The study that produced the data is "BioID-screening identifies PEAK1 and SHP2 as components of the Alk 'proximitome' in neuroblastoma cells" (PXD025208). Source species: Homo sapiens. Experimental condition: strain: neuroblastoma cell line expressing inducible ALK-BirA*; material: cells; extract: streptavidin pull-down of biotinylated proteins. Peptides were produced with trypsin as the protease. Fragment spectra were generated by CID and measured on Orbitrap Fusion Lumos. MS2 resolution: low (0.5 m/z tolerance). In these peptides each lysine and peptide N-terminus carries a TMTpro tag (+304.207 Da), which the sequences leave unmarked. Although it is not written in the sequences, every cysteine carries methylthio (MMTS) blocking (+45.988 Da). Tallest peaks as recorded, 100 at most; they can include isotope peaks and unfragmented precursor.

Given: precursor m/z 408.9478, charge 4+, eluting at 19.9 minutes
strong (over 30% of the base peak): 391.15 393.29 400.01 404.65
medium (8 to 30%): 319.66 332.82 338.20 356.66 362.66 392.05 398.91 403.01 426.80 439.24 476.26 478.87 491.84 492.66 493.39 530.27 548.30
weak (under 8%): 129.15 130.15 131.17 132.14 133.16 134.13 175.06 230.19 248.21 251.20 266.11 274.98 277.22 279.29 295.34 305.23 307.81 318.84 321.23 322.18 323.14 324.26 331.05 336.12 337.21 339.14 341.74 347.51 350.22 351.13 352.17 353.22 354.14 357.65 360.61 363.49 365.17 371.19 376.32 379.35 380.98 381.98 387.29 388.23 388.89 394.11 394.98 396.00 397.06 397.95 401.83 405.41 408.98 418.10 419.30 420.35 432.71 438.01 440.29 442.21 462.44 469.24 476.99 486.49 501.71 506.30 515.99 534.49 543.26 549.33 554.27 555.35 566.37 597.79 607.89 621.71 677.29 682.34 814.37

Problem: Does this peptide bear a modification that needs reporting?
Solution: Nope.

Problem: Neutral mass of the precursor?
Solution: 1631.762 Da, the result of (m/z minus 1.00728) times 4.

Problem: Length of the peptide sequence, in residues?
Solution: A total of 10 residues.

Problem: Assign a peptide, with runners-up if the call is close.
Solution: NEEHHQDTYR - 0.99

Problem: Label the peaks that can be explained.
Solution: 175.06 (y1); 319.66 (y7³⁺); 332.82 (y5-H2O²⁺); 338.20 (y2); 362.66 (y8³⁺); 391.15 (a1); 398.91 (b7³⁺ or b4-H2O²⁺); 404.65 (prec-H2O⁴⁺); 419.30 (b1); 439.24 (y3); 440.29 (y3 iso1); 476.26 (b5²⁺); 478.87 (y7²⁺); 530.27 (b2-H2O); 548.30 (b2); 549.33 (b2 iso1); 554.27 (y4); 555.35 (y4 iso1); 677.29 (b3); 682.34 (y5); 814.37 (b4)